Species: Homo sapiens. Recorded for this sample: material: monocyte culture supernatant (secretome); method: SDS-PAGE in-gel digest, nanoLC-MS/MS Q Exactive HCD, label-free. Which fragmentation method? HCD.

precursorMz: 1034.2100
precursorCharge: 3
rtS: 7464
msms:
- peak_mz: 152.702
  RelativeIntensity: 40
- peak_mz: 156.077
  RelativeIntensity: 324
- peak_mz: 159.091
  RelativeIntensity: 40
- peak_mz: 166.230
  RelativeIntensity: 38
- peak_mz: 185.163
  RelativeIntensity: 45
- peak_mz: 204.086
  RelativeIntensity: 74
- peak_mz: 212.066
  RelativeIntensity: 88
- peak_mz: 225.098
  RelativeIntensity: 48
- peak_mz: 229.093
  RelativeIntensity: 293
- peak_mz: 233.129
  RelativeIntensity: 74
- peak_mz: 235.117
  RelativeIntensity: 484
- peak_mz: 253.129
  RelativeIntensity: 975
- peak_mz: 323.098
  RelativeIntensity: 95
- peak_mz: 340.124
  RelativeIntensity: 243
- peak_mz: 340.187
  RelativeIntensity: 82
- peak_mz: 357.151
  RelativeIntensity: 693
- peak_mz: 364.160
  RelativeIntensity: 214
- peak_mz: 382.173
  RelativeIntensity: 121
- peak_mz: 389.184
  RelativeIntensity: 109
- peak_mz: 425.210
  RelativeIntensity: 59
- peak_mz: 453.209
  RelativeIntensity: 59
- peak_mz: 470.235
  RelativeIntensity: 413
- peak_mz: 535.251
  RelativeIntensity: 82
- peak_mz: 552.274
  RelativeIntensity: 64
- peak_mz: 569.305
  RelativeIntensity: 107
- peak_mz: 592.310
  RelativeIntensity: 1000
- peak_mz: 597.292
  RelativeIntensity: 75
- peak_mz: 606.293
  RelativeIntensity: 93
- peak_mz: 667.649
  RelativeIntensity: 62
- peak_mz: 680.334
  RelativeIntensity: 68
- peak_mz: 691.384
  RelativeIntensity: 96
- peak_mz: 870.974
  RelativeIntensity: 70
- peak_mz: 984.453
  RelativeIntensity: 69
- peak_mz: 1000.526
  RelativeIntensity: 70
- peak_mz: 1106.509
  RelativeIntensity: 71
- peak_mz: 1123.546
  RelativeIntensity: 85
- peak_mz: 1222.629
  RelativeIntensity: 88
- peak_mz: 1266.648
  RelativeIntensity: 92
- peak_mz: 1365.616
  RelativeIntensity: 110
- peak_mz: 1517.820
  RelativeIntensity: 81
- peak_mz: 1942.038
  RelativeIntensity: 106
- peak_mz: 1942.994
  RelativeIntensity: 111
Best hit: NNQLVAGYLQGPNVNLEEKIDVVPIEPH with an M+1 precursor
Match probability: 80%
Could also be: NNQLVAGYLQGPN(deam)VNLEEKIDVVPIEPH (confidence 5%); NNQLVAGYLQGPNVN(deam)LEEKIDVVPIEPH (confidence 5%)
Taxon: Homo sapiens; Precursor neutral mass: 3099.608 Da (M+1 peak)
Identified fragments, taking the likeliest candidate: 156.077 -> y(1); 253.129 -> y(2); 382.173 -> y(3); 592.310 -> y(5); 691.384 -> y(6); 1517.820 -> y(13); 1942.038 -> y(17); 229.093 -> b(2); 357.151 -> b(3); 470.235 -> b(4); 569.305 -> b(5); 235.117 -> y(2)-H2O; 364.160 -> y(3)-H2O; 212.066 -> b(2)-NH3; 340.124 -> b(3)-NH3; 453.209 -> b(4)-NH3; 552.274 -> b(5)-NH3; 680.334 -> b(7)-NH3; 340.187 -> int(PIE)